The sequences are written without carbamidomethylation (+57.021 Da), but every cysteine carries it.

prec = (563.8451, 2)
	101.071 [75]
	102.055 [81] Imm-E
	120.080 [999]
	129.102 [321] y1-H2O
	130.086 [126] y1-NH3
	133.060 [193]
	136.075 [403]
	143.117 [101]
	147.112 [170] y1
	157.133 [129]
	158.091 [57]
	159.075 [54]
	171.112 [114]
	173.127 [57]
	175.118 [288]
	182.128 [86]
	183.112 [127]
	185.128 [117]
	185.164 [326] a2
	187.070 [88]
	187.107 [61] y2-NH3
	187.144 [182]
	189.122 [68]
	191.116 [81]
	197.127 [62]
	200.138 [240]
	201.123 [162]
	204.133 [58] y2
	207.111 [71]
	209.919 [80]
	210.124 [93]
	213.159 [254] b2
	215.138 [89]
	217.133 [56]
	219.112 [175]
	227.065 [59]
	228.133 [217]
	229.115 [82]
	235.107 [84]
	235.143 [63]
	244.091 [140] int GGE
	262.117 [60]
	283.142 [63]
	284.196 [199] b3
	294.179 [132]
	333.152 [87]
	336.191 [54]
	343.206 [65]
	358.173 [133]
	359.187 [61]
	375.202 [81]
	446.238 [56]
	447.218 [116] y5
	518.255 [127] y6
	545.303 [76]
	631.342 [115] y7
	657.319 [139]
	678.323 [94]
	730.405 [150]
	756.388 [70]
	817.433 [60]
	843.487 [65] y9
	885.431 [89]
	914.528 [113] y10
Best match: VLAVILAGGEGK (prob. 98%)
Molecular formula: C51H91N13O15 | Calculated monoisotopic mass: 1125.6758 Da | Explained intensity: 27% | Bond coverage: 7 of 11 | Precursor neutral mass: 1125.676 Da | Stretches of unproven order: V1-L2, V4-I5, G8-E10

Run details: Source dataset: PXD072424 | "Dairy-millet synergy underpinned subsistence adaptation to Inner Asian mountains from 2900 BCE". Experimental condition: organism: Homo sapiens; material: dental calculus; extract: EDTA demineralization, FASP tryptic digest. Peptides were generated by digestion with trypsin. For these measurements the instrument was Q Exactive HF.